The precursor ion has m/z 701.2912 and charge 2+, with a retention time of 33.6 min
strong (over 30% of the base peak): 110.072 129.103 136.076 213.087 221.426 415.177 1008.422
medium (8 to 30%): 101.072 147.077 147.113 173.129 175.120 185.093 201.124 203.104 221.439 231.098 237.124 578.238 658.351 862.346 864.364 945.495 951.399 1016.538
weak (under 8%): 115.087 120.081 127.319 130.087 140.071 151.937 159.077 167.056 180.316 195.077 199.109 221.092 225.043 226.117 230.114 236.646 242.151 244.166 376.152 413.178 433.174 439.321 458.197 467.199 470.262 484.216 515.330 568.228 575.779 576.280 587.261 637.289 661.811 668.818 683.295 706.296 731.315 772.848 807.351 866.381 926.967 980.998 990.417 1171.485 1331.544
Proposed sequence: ETYGSGTQYHMQ
Certainty: 99%
Theoretical neutral mass: 1400.5667 Da; Error: +0.8 ppm; Share of listed intensity explained: 49%; Bonds covered: 9 of 11; Source protein: Vacuolar protein-sorting-associated protein 36 (VPS36, Q86VN1); Position in protein: 233-244; Taxon: Homo sapiens
Peak labels: immonium Q at 101.072, immonium H at 110.072, immonium Y at 136.076, y1 at 147.077, internal GT at 159.077, a2 at 203.104, b2-H2O at 213.087, internal YG at 221.092, internal TQ at 230.114, b2 at 231.098, b3-H2O at 376.152, y3 at 415.177, b4-H2O at 433.174, y8-H2O++ at 467.199, y4 at 578.238, y5 at 706.296, y6 at 807.351, y7 at 864.364, y8 at 951.399, y9-H2O at 990.417, y9 at 1008.422, y10 at 1171.485

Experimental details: organism=Homo sapiens. The sample: material: bladder tissue; method: LC-MS/MS, Q Exactive HF. Fragmented using HCD.